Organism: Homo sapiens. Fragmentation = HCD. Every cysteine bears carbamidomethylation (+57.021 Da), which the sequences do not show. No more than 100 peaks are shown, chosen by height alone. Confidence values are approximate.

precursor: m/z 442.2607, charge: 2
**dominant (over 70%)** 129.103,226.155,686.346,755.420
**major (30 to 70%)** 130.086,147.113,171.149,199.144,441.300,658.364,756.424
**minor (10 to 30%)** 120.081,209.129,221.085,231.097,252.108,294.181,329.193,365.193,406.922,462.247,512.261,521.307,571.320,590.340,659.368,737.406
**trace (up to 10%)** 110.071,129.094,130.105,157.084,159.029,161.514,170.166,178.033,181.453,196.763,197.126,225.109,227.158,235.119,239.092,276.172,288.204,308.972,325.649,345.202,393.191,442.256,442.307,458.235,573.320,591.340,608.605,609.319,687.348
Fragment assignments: {"147.11": "y1 +K", "294.18": "y2 +F", "521.31": "y4 +NI", "658.36": "y5 +H", "755.42": "y6 +P", "226.16": "b2 +KP", "590.34": "b5 +HNI", "737.41": "b6 +F", "129.10": "y1-18", "130.09": "y1-17", "276.17": "y2-18", "209.13": "b2-17", "345.20": "b3-18", "573.32": "b5-17", "235.12": "internal PH", "252.11": "internal HN", "365.19": "internal HNI", "462.25": "internal PHNI", "512.26": "internal HNIF", "110.07": "imm(H)", "120.08": "imm(F)", "130.11": "y1-18+i", "227.16": "b2+i", "591.34": "b5+i", "659.37": "y5+i", "756.42": "y6+i"}
Match: KPHNIFK
Confidence: high
PTMs: none
Precursor error: -0.8 ppm
Explained intensity: 61%
From protein: DnaJ homolog subfamily B member 1 (DNAJB1, P25685)
Location: 242-248
Order taken from the database: N4-I5